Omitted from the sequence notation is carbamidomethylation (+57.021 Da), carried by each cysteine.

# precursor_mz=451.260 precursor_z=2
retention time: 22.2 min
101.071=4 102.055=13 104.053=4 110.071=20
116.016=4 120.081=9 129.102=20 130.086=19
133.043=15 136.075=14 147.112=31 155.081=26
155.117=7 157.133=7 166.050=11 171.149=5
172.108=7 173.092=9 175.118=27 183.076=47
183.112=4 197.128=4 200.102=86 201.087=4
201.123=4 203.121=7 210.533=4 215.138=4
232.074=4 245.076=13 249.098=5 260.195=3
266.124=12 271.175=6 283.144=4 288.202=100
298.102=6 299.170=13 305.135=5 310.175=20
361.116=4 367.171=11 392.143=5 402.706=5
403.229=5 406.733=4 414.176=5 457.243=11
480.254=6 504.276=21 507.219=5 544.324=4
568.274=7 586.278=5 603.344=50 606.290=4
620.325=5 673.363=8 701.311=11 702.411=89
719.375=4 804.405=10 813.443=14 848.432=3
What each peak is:
175.118,y1 +R
288.202,y2 +I
403.229,y3 +D
504.276,y4 +T
603.344,y5 +V
702.411,y6 +V
200.102,b2 +AQ
299.170,b3 +V
813.443,y7-NH3
406.733,y7-H2O^2
183.076,b2-NH3
172.108,a2
271.175,a3
183.112,internal-VT-H2O
201.123,internal-VT
101.071,imm. Q
Possible peptides:
- AQVVTDIR [very strong]
PTMs: none; Elemental formula: C38H68N12O13; Monoisotopic mass: 900.5029 Da; Matched intensity: 53%; Bond coverage: 6 of 7; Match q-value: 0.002; Protein match: Ras GTPase-activating-like protein IQGAP1 isoform X1 (LOC116297454, A0A6P8IA18); Residues: 911-918; Neutral mass: 900.505 Da; Residues the ladder does not order: A1-Q2
Likely co-fragmented peptide: HQTLCAEIDIHQAHK [z=4] - y1 147.112, b2 266.124, b3 367.171, b4 480.254, y5 620.325, y7 848.432

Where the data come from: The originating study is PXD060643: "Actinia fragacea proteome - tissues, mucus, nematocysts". In terms of species, the sample is from Actinia fragacea. Sample details: material: nematocysts; extract: SDT buffer protein extract, trypsin digest. Cleaved with trypsin. The instrument was Q Exactive HF.